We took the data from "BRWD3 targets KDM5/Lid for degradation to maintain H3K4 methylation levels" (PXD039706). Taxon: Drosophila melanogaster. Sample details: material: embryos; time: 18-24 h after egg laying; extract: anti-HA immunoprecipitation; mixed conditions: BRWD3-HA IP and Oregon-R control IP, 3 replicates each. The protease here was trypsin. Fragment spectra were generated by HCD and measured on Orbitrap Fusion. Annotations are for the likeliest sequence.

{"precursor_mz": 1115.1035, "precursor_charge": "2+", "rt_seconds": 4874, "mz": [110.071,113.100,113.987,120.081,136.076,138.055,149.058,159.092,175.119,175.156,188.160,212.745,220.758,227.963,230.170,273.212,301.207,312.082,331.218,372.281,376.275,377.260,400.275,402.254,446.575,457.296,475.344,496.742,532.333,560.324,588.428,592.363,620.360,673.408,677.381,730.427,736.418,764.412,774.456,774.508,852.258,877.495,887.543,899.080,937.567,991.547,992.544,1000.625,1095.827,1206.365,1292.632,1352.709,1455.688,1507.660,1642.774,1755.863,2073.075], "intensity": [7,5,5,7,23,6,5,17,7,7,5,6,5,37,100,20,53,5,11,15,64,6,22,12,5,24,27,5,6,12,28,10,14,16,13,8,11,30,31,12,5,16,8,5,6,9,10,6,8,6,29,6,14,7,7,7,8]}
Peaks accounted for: [(376.28, "y_1"), (475.34, "y_2"), (588.43, "y_3"), (774.51, "y_4"), (937.57, "y_5"), (1352.71, "y_9"), (301.21, "b_1"), (400.28, "b_2"), (457.30, "b_3"), (620.36, "b_4"), (677.38, "b_5"), (764.41, "b_6"), (877.50, "b_7"), (991.55, "b_8"), (1292.63, "b_11"), (1455.69, "b_12"), (1755.86, "y_13-NH3"), (273.21, "a_1"), (372.28, "a_2"), (592.36, "a_4"), (736.42, "a_6"), (136.08, "immonium Y"), (159.09, "immonium W"), (230.17, "tag ion"), (992.54, "b_8 isotope")]
Proposed peptide: (tmt)-AVGYGSINGEDYWLVK(tmt)
Est. probability: 0.99
Other contenders: nothing close
Intensity explained: 67%
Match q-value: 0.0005
Protein: 26-29kD-proteinase (CtsK1, Q9V3U6)
Measured neutral mass: 2228.192 Da